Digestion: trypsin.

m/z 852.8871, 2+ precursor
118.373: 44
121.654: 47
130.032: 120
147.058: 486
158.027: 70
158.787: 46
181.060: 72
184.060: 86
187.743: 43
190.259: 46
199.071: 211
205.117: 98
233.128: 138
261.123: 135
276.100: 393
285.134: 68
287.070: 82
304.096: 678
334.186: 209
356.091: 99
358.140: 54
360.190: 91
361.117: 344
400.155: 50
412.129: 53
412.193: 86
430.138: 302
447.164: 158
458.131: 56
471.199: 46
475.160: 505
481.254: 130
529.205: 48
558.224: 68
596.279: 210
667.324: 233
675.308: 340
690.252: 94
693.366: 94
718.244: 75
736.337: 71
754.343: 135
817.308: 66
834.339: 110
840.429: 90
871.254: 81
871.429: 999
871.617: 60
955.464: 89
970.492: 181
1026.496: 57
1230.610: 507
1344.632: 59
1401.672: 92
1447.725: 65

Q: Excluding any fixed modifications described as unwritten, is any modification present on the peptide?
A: Yes; propionamide on C1.

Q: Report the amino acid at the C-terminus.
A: V, valine.

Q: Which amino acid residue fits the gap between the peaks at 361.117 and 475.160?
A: The distance between the peaks is 114.043, which fits the residue mass of asparagine (N), 114.043.

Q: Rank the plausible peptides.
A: C[+71.0371]EGNPYVPVHFDASV
Chance of being right: 99%
Also possible: none close

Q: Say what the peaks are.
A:
- a1, 147.06
- y2, 205.12
- int(PY-CO), 233.13
- int(PY), 261.12
- a2, 276.10
- int(HF), 285.13
- b2, 304.10
- int(PVH), 334.19
- int(PYV), 360.19
- b3, 361.12
- a4, 447.16
- b4-NH3, 458.13
- int(HFDA), 471.20
- b4, 475.16
- int(PVHF), 481.25
- int(PVHFD), 596.28
- y6, 675.31
- int(PYVPVH), 693.37
- b6-NH3, 718.24
- b7-NH3, 817.31
- b7, 834.34
- y8, 871.43
- y9, 970.49
- y11, 1230.61
- y12, 1344.63
- y13, 1401.67

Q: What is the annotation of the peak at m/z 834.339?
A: The identity of the m/z 834.339 peak is b7: the first 7 residues (CEGNPYV), charge 1+.